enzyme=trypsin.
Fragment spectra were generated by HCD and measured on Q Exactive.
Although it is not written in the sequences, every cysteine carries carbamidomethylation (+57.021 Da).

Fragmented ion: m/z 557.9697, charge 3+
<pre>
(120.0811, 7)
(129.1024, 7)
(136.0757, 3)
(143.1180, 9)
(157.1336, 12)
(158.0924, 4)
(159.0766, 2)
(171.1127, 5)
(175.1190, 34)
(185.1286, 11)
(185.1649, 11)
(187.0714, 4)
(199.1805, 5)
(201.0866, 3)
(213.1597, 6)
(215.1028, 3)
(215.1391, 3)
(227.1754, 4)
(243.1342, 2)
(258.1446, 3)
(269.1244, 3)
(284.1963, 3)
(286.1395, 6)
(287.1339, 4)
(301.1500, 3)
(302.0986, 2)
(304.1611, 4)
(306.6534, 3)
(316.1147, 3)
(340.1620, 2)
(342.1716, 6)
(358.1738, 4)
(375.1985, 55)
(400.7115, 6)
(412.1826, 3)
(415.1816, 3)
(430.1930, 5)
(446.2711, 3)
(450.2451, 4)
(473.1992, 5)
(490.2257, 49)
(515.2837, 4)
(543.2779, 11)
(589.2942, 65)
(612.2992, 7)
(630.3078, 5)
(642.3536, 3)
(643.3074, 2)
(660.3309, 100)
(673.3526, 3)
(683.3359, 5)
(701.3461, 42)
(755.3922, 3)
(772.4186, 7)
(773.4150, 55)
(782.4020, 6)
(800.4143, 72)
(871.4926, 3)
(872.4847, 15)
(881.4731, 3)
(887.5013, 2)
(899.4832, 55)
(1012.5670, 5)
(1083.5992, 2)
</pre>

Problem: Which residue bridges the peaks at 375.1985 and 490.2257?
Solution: Observed difference: 115.0272. Matching residue: aspartate (D). Residue mass: 115.0269.

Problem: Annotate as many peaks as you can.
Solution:
y1	175.12
y2	304.16
y3	375.20
y4	490.23
y5	589.29
y6	660.33
y7	773.42
y8	872.48
b3	301.15
b4	430.19
b5	543.28
b6	630.31
b7	701.35
b8	800.41
b8(2+)	400.71
b9	899.48
b9(2+)	450.25
b10	1012.57
b11	1083.60
y1-NH3	158.09
y2-NH3	287.13
y3-NH3	358.17
y4-NH3	473.20
y6-NH3	643.31
b4-H2O	412.18
b6-H2O	612.30
b6-H2O(2+)	306.65
b7-H2O	683.34
b7-H2O(2+)	342.17
b8-H2O	782.40
b9-H2O	881.47
a5	515.28
a7	673.35
a8	772.42
a9	871.49
int AV-CO	143.12
int LA-CO	157.13
int SA	159.08
int AV	171.11
int LA	185.13
int VL-CO	185.16
int DA	187.07
int AE	201.09
int VL	213.16
int VD	215.10
int EI-CO	215.14
int EI	243.13
int SAV	258.14
int VLA	284.20
int AVD	286.14
int GDE	302.10
int DAE	316.11
int GDEI	415.18

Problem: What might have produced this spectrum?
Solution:
1. KGDEISAVVLAVDAER (99%)

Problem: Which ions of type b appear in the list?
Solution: b3, b4, b5, b6, b7, b8, b9, b10 and b11.